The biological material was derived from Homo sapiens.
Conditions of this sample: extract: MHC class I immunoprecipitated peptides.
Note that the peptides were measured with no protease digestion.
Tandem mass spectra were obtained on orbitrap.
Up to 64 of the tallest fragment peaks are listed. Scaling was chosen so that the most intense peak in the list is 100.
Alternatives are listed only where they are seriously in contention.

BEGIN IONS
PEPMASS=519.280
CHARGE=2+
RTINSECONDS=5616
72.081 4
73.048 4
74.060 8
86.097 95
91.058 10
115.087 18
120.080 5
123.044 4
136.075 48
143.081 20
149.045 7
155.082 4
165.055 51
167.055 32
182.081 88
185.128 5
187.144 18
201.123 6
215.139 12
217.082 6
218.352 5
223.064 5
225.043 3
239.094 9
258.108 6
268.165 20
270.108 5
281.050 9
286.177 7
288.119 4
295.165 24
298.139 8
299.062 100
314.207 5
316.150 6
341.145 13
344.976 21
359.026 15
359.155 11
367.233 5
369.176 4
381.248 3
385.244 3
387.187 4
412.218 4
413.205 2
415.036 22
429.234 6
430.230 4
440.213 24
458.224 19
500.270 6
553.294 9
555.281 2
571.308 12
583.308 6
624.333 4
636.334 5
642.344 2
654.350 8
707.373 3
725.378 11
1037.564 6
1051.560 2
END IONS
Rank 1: AADTVLATLY, probability 99%
Elemental formula: C47H76N10O16; Monoisotopic mass: 1036.5441 Da; Intensity explained: 60%; Bonds covered: 8 of 9; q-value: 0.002; Source protein: BTB/POZ domain-containing protein 3 (BTBD3, Q9Y2F9); Measured neutral mass: 1036.545 Da; Order not fixed by the main ion series: none
Marked peaks:
mz,ion
72.081,Imm-V
74.060,Imm-T
86.097,Imm-L/I
115.087,a2
136.075,Imm-Y
143.081,b2
182.081,y1
185.128,internal LA
187.144,internal TL-CO
201.123,internal TV
215.139,internal TL
217.082,internal DT
258.108,b3
268.165,internal LAT-H2O
270.108,internal ADT-H2O
286.177,internal LAT
288.119,internal ADT
295.165,y2
298.139,internal DTV-H2O
314.207,internal TVL
316.150,internal DTV
341.145,b4-H2O
359.155,b4
385.244,internal TVLA
387.187,internal ADTV
429.234,internal DTVL
430.230,a5
440.213,b5-H2O
458.224,b5
553.294,b6-H2O
571.308,b6
624.333,b7-H2O
642.344,b7
725.378,b8-H2O